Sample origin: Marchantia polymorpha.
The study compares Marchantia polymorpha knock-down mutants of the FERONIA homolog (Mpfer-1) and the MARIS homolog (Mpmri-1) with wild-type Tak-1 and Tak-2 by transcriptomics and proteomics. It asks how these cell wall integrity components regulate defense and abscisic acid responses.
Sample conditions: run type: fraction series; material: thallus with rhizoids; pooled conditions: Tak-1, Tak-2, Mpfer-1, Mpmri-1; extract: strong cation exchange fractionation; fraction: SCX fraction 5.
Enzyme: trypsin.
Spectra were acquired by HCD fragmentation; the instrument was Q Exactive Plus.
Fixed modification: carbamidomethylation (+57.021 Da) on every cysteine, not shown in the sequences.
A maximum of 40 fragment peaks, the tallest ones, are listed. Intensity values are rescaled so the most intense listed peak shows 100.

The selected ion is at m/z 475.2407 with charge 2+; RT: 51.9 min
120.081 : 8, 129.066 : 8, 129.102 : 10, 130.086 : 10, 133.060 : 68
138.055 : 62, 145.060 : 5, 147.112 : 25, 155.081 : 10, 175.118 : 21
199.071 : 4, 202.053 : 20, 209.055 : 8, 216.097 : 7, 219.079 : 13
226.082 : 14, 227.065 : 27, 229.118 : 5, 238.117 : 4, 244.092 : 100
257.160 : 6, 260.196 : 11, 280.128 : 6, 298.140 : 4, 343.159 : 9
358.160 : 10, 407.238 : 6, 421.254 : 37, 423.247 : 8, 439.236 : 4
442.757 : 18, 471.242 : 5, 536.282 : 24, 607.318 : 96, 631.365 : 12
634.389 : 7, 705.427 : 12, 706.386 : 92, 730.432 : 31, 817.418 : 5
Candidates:
#1 DQVADFVR	0.99
Mods: none
Elemental formula: C41H64N12O14
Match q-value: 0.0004
Measured neutral mass: 948.467 Da
Peaks accounted for:
imm. F: 120.081
y1: 175.118
a2: 216.097
b2-H2O: 226.082
b2-NH3: 227.065
b2: 244.092
y2-NH3: 257.160
b3: 343.159
y3: 421.254
y4: 536.282
y5: 607.318
y6: 706.386
y7-NH3: 817.418